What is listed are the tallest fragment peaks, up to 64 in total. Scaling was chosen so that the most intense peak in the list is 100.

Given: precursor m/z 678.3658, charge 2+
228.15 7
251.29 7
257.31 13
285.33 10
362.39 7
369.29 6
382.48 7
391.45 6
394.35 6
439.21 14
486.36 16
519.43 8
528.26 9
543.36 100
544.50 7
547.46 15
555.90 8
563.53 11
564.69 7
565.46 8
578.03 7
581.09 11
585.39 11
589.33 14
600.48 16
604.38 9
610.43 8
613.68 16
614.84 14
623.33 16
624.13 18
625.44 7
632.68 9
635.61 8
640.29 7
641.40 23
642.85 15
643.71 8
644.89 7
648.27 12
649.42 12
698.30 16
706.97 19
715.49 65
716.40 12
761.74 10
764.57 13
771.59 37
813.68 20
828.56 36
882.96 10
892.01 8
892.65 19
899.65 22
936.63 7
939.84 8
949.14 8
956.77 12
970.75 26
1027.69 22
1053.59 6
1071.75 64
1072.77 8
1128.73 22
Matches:
* NLTAQID[+57.0215]GPTLR	70%
* none of these	30%
Observed mass: 1354.717 Da
Explained peaks:
mz,ion
486.36,y4
543.36,y5
715.49,y6
828.56,y7
1027.69,y9
1128.73,y10
228.15,b2
528.26,b5
641.40,b6
555.90,y10-H2O 2+
544.50,y5 iso1
716.40,y6 iso1

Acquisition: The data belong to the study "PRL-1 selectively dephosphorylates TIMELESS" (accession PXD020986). Organism: Drosophila melanogaster. Experimental condition: strain: S2; material: cells, immunoprecipitated gel band. Enzyme: trypsin. Fragmentation: CID; instrument: LTQ Orbitrap Elite. Fragment tolerance: 0.5 m/z.